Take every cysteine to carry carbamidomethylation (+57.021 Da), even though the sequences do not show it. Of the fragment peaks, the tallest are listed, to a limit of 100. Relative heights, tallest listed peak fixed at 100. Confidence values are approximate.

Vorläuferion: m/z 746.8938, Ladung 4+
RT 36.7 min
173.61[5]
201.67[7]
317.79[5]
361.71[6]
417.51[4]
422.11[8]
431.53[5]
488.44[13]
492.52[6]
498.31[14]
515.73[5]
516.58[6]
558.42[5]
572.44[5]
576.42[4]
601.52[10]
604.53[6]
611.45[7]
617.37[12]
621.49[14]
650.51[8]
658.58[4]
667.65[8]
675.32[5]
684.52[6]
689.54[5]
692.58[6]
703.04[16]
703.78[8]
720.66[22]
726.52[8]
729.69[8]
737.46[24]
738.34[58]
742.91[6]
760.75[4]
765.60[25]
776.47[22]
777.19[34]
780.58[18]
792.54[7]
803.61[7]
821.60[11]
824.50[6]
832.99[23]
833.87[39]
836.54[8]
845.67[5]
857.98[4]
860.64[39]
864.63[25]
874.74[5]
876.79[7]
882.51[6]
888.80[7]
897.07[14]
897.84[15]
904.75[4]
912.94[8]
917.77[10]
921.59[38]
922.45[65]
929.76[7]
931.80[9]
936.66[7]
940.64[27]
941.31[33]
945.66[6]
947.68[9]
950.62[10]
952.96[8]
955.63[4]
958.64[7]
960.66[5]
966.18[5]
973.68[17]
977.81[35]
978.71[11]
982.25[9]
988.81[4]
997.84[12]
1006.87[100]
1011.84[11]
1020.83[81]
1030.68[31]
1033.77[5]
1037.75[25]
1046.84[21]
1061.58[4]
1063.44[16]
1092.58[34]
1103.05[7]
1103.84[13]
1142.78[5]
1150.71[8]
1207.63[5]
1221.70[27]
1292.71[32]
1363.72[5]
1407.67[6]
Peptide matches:
- YRPAITTGLGLGNSGPHAALSGLYEAIER 99%
Monoisotopic mass: 2983.5516 Da; Mass error: -1.8 ppm; Backbone bonds with an ion: 15 of 28; Observed mass: 2983.546 Da
Peak labels: 488.44 -> y4 or b4 | 572.44 -> b11^2+ | 601.52 -> b5 | 611.45 -> y11^2+ | 617.37 -> y5 | 684.52 -> b6-H2O | 780.58 -> y6 | 792.54 -> y15^2+ | 803.61 -> b7 | 860.64 -> b8 | 882.51 -> b18^2+ | 921.59 -> y18^2+ | 941.31 -> y28^3+ | 950.62 -> y8 | 955.63 -> b9-H2O | 973.68 -> b9 | 977.81 -> y19^2+ | 997.84 -> y20-H2O^2+ | 1006.87 -> y20^2+ | 1030.68 -> b10 | 1037.75 -> y9 or b22-H2O^2+ | 1046.84 -> b22^2+ | 1063.44 -> y21^2+ | 1150.71 -> y10 | 1221.70 -> y11 | 1292.71 -> y12

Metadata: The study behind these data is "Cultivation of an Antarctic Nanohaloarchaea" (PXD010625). Peptides were produced with trypsin as the protease. Note that the instrument was Orbitrap Fusion Lumos. Fragment masses are of low resolution, good to about 0.5 m/z.